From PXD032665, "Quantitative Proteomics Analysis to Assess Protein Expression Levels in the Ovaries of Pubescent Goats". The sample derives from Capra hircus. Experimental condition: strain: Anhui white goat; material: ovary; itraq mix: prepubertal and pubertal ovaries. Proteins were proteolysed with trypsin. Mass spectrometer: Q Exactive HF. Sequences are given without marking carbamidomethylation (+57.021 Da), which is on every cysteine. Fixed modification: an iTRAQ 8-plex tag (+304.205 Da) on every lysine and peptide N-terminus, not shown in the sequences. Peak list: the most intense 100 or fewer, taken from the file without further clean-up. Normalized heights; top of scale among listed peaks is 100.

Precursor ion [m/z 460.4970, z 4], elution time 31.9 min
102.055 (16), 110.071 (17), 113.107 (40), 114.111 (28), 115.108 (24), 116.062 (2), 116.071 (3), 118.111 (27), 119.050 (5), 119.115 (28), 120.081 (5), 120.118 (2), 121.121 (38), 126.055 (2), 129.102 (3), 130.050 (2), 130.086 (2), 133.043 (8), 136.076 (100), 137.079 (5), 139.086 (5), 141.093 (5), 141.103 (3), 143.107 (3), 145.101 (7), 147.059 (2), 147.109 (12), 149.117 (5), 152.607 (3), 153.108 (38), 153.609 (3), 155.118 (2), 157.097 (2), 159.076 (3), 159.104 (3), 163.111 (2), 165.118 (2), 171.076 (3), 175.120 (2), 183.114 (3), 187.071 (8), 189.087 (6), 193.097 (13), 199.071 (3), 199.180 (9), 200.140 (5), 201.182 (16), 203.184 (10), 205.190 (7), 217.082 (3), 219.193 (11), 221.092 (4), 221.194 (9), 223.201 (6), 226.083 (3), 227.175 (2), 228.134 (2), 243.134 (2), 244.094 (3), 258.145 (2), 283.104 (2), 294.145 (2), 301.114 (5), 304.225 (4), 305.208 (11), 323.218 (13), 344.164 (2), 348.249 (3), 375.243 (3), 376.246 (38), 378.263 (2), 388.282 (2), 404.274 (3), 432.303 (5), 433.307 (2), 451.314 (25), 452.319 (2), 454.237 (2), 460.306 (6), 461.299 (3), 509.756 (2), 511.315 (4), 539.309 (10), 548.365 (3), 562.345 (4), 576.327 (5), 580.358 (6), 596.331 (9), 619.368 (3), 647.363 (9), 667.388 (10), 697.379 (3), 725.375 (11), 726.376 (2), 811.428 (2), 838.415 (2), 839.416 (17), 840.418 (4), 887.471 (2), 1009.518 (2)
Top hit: AYGENIGYSEK
Conf.: 99%
Alternatives: nothing close
Modified residues: only the fixed ones; Chemical formula: C68[13C]14H127N19[15N]2O26; Explained intensity: 57%; Cleavages seen: 10 of 10; Measured neutral mass: 1837.959 Da
Interpreted peaks: y1 +K (451.31); y2 +E (580.36); y3 +S (667.39); y5 +GY (887.47); b1 +A (376.25); b2 +Y (539.31); b3 +G (596.33); b4 +E (725.38); b5 +N (839.42); b7 +IG (1009.52); y1-H2O (433.31); y2-H2O (562.35); a1 (348.25); a2 (511.32); a4 (697.38); int GEN (301.11); imm. E (102.06); imm. Y (136.08); whole tag (305.21); reporter ion (113.11); reporter ion (114.11); reporter ion (115.11); reporter ion (118.11); reporter ion (119.12); reporter ion (120.12); reporter ion (121.12); imm. Y iso1 (137.08); y1 iso1 (452.32); b4 iso1 (726.38); b5 iso1 (840.42)